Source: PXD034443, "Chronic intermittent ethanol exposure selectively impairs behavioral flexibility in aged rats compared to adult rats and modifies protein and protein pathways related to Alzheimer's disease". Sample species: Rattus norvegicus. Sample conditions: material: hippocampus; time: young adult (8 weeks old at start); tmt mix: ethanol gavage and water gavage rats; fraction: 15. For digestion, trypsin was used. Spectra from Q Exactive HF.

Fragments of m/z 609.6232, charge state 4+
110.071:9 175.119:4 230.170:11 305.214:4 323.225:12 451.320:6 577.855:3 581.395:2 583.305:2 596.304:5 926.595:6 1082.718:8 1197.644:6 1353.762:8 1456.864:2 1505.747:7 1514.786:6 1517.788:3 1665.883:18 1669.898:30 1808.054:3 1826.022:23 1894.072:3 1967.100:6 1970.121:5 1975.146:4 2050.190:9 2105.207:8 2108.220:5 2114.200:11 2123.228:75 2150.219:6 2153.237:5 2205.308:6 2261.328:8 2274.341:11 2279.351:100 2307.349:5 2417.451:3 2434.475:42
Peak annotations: 451.320 -> y1 +K[+304.2071] | 1082.718 -> y4 +AQK[+304.2071] | 1456.864 -> y8 | 1353.762 -> b7 | 305.214 -> whole tag
Ranked matches: {"[+304.2071]-K[+304.2071]QNSTADAQK[+304.2071]K[+304.2071]": "90%"}
PTMs: a TMTpro tag on the N-terminus, a TMTpro tag on K1, a TMTpro tag on K10 and a TMTpro tag on K11
Precursor mass error: -0.5 ppm
Cleavages seen: 3 of 10
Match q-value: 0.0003
Order taken from the database: K1-N3, S4-D7, A8-K10